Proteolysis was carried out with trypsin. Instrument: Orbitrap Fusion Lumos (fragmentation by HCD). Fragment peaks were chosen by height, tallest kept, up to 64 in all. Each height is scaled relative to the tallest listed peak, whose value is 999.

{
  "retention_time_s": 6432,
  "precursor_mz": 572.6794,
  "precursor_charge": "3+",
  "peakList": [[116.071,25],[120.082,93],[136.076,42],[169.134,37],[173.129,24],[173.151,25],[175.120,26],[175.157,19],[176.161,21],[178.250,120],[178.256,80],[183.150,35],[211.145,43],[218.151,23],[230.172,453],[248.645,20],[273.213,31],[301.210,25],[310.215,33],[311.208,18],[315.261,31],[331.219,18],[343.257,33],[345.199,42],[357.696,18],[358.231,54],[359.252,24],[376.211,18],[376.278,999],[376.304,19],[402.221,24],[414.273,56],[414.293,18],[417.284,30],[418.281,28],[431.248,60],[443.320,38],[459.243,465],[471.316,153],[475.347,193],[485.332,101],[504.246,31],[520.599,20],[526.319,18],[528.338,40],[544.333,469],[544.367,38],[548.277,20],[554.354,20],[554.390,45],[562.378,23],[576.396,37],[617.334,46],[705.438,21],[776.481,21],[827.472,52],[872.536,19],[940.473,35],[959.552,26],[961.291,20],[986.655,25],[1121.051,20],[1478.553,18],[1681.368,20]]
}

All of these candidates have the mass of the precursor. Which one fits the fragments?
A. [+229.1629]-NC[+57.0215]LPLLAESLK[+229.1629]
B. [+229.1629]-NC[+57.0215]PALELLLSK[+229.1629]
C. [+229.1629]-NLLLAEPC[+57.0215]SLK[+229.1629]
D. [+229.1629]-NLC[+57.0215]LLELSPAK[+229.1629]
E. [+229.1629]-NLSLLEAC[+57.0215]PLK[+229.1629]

Answer: A
Looking at matched b and y ions, we get 7 for A, 3 for B, 2 for C, 3 for D and 2 for E.

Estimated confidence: 99%
Peaks accounted for: [(376.278, "y(1)"), (576.396, "y(3)"), (705.438, "y(4)"), (776.481, "y(5)"), (504.246, "b(2)"), (617.334, "b(3)"), (827.472, "b(5)"), (359.252, "y(1)-NH3"), (872.536, "y(6)-NH3"), (230.172, "intact tag")]